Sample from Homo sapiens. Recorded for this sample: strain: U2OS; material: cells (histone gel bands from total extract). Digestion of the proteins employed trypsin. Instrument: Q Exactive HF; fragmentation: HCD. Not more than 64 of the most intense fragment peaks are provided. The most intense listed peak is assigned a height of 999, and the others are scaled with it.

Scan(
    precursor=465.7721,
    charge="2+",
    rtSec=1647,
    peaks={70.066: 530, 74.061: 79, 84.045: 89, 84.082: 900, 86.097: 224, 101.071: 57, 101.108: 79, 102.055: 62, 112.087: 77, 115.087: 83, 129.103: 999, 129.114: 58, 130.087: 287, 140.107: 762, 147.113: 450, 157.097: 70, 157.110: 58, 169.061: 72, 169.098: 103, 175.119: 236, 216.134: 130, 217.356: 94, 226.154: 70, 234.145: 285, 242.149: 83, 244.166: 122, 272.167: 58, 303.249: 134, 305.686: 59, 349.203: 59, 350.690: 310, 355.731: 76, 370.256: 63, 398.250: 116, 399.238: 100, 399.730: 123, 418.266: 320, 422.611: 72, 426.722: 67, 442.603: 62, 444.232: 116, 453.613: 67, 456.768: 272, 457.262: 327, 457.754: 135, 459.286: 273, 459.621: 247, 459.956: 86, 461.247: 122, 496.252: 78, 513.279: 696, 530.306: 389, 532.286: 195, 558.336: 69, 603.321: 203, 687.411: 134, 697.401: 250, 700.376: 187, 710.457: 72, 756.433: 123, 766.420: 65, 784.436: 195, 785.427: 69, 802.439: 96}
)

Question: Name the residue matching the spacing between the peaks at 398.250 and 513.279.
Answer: Gap of 115.029 observed, consistent with residue mass 115.027 for aspartate (D).

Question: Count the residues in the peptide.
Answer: It has 7 residues.

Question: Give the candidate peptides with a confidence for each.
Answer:
* RQLDK[Propionyl]SK [good]

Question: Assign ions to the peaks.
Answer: [(129.10, "y1-H2O"), (84.08, "K-NH3 immonium"), (513.28, "b4"), (147.11, "y1"), (457.26, "precursor-NH3++"), (418.27, "y3"), (130.09, "y1-NH3"), (234.15, "y2"), (456.77, "precursor-H2O++"), (697.40, "b5"), (86.10, "L/I immonium"), (784.44, "b6"), (216.13, "y2-H2O"), (756.43, "y6-H2O"), (398.25, "b3"), (84.05, "Q-NH3 immonium"), (101.11, "K immonium"), (496.25, "b4-NH3"), (112.09, "R-NH3 immonium"), (766.42, "b6-H2O"), (370.26, "a3"), (349.20, "b5++"), (129.11, "a1"), (101.07, "Q immonium")]

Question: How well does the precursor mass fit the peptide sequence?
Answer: Referenced to the computed m/z of 465.7720, the error is +0.2 ppm.

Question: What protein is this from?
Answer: 26S proteasome regulatory subunit 10B (PSMC6, P62333), residues 85 to 91.